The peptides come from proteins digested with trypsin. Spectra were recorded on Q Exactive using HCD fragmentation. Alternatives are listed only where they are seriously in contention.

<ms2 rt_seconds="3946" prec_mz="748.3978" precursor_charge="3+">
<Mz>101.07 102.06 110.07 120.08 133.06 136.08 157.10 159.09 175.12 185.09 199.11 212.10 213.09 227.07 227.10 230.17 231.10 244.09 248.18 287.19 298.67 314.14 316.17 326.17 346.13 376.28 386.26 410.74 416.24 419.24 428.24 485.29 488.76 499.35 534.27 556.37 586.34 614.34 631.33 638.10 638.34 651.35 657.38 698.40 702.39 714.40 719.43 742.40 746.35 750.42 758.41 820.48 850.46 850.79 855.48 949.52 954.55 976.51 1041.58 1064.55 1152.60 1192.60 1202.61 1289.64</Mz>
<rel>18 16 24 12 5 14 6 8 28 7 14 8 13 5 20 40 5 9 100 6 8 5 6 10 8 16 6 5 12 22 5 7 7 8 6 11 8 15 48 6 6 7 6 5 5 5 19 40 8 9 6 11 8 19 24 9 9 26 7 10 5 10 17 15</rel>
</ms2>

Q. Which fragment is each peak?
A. 101.07 [immonium Q], 102.06 [immonium E], 136.08 [immonium Y], 175.12 [y1+], 230.17 [intact tag], 287.19 [b1+], 314.14 [int(SPE)], 326.17 [int(PEV)], 485.29 [b3+], 488.76 [y8++], 586.34 [a4+], 614.34 [b4+], 651.35 [y5+], 714.40 [a5+], 742.40 [b5+], 750.42 [y6+], 855.48 [b6+], 954.55 [b7+], 976.51 [y8+], 1041.58 [b8+], 1202.61 [y10+], 1289.64 [y11+]

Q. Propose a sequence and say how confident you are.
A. (+229.16)-GPTEQLVSPEPEVYAIER
Probability correct: 0.99

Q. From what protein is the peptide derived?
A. Protein phosphatase 1A (PPM1A, I3KW50), residues 210 to 227.

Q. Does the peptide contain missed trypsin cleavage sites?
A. It has none.